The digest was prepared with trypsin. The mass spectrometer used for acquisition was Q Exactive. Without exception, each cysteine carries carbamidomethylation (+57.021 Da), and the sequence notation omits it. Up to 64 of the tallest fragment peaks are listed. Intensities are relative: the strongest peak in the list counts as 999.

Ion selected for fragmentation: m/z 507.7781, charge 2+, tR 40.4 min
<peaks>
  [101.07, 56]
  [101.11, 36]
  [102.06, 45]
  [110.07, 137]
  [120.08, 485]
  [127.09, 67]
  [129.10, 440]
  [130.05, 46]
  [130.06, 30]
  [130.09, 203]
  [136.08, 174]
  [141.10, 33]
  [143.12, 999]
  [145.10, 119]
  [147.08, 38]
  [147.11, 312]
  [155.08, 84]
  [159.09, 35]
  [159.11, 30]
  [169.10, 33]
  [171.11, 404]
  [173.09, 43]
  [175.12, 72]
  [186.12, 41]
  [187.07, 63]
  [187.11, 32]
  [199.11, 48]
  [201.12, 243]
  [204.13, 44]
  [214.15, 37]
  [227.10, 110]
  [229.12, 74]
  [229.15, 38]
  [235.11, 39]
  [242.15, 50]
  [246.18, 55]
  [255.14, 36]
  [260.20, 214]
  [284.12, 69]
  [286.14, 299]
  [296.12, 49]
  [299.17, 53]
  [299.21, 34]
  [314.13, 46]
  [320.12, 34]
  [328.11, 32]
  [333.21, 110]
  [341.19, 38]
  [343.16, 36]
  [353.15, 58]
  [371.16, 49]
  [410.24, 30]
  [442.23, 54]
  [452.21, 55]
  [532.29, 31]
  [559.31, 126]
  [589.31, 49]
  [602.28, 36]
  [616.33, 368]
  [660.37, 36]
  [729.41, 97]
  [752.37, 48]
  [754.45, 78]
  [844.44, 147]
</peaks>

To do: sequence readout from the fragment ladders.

Converting the precursor at m/z 507.7781 (2+) to neutral mass gives 1013.542 Da.

Starting from water plus a proton (19.018), the y series reads from the C-terminus:
y1 147.11: +128.09 = K
y2 246.18: +99.07 = V
y3 333.21: +87.03 = S
y5 559.31: +226.10 = perhaps E + P (order unknown)
y6 616.33: +57.02 = G
y7 729.41: +113.08 = L/I
y8 844.44: +115.03 = D
Gap between the last y ion and the whole peptide (MH+): 170.11 = perhaps A + V, or G + L/I (order unknown)

b fragments, read from the N-terminus, starting with one proton (1.007):
b2 171.11: +170.10 = perhaps A + V, or G + L/I (order unknown)
b3 286.14: +115.03 = D

Sequence with mass gaps: [170.10 Da]DLG[226.10 Da]SVK. L = Leu or Ile.

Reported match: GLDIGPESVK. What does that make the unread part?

GL weighs 170.106, for the gap of 170.10.
PE weighs 226.095, for the gap of 226.10.
Total: 1013.539 Da calculated, 1013.542 Da from the precursor.

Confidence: very strong, 99%
Peak identities: {"imm. K": 101.11, "imm. E": 102.06, "internal-GP-CO": 127.09, "y1-H2O": 129.10, "y1-NH3": 130.09, "a2": 143.12, "y1": 147.11, "internal-GP": 155.08, "internal-SV-CO": 159.11, "internal-SV-H2O": 169.10, "b2": 171.11, "internal-SV": 187.11, "internal-PE-CO": 199.11, "internal-LD-CO": 201.12, "internal-PE": 227.10, "internal-LD": 229.12, "y2-NH3": 229.15, "y2": 246.18, "internal-GPE": 284.12, "b3": 286.14, "internal-PES-H2O": 296.12, "internal-PES": 314.13, "y3": 333.21, "internal-GPES": 371.16, "y5": 559.31, "y6": 616.33, "y7": 729.41, "y8": 844.44}